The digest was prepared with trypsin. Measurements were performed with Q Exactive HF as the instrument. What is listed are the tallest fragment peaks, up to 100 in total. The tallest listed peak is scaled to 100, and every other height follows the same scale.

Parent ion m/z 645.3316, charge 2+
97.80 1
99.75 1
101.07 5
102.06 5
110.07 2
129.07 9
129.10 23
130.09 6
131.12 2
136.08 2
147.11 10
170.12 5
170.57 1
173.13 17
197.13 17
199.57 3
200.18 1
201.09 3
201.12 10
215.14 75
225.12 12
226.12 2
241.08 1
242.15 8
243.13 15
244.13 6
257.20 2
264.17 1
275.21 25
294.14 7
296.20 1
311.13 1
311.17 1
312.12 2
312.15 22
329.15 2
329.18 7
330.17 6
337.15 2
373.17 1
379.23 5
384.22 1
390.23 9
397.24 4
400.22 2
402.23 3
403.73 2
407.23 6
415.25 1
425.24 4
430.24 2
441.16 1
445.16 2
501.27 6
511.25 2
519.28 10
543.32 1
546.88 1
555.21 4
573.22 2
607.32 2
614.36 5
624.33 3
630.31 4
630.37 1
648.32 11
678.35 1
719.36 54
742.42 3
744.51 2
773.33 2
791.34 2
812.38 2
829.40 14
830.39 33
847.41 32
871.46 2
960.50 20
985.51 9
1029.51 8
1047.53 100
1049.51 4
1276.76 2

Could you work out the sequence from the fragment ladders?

For precursor m/z 645.3316 and charge 2+: neutral mass 1288.649 Da.

y series, reading in from the C-terminus, initial value water plus a proton (19.018):
y1 147.11: +128.09 = K
y2 275.21: +128.10 = K
y3 390.23: +115.02 = D
y4 519.28: +129.05 = E
y5 648.32: +129.04 = E
y6 719.36: +71.04 = A
y7 847.41: +128.05 = Q
y8 960.50: +113.09 = L/I
y9 1047.53: +87.03 = S
MH+ minus the last y ion: 242.13 = a gap that fits E + L/I, or K + N (order open)

b ions, from the N-terminus, starting at a proton (1.007):
b2 243.13: +242.12 = a gap that fits E + L/I, or K + N (order open)
b3 330.17: +87.04 = S

That gives <242.12>SLQAEEDKK; these steps do not settle the rest. Read L as L or I.

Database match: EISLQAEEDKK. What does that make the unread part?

EI weighs 242.127, for the gap of 242.12.
Peptide mass: 1288.651 Da (calculated).

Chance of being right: 99%
Fragment assignments: imm(Q) 101.07, a1 102.06, y1-H2O 129.10, y1-NH3 130.09, y1 147.11, int. IS-CO 173.13, int. AE 201.09, int. IS 201.12, a2 215.14, b2-H2O 225.12, int. LQ 242.15, b2 243.13, int. DK 244.13, y2-H2O 257.20, y2 275.21, int. QAE-H2O 311.13, int. SLQ-H2O 311.17, b3-H2O 312.15, int. QAE 329.15, int. SLQ 329.18, b3 330.17, int. EDK 373.17, y3 390.23, int. SLQA 400.22, b4-H2O 425.24, int. AEED 445.16, y4-H2O 501.27, y4 519.28, b6-H2O 624.33, y5-H2O 630.31, y5 648.32, y6 719.36, y7-H2O 829.40, y7-NH3 830.39, y7 847.41, y8 960.50, y9-H2O 1029.51, y9 1047.53